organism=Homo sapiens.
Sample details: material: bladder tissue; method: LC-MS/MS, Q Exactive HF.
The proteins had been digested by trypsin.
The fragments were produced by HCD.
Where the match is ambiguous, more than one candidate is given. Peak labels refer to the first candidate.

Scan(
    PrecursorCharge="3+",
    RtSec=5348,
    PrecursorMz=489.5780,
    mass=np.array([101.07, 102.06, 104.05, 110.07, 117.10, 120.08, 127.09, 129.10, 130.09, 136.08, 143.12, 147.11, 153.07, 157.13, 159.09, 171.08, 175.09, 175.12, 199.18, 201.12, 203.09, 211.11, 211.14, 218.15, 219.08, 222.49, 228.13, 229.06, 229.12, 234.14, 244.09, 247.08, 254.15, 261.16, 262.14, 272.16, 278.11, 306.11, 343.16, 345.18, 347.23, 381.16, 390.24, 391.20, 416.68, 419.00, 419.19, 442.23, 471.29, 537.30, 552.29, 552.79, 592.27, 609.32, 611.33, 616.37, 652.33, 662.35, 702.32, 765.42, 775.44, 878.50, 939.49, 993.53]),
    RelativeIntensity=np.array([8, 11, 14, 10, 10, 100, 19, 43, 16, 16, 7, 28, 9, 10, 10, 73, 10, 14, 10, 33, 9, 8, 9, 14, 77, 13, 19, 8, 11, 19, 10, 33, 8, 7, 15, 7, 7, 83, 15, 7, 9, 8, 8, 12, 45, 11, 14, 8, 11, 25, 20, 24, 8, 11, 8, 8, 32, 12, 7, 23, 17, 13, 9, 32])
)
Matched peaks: 101.07 Q immonium | 104.05 M immonium | 120.08 F immonium | 129.10 y1-H2O | 130.09 y1-NH3 | 147.11 y1 | 219.08 a2 | 229.06 b2-H2O | 247.08 b2 | 262.14 y2 | 343.16 int. VQD | 390.24 y3 | 391.20 int. DFK | 537.30 y4 | 552.29 y9-H2O 2+ | 552.79 y9-NH3 2+ | 652.33 y5 | 765.42 y6 | 878.50 y7 | 993.53 y8
Likeliest peptide: DMVQDLLDFKDK
How sure: 99%
PTMs: none; Chemical formula: C64H103N15O22S; Matched intensity: 45%; Bond coverage: 9 of 11; Measured neutral mass: 1465.712 Da; Residues whose order the peaks leave open: D1-M2, V3-Q4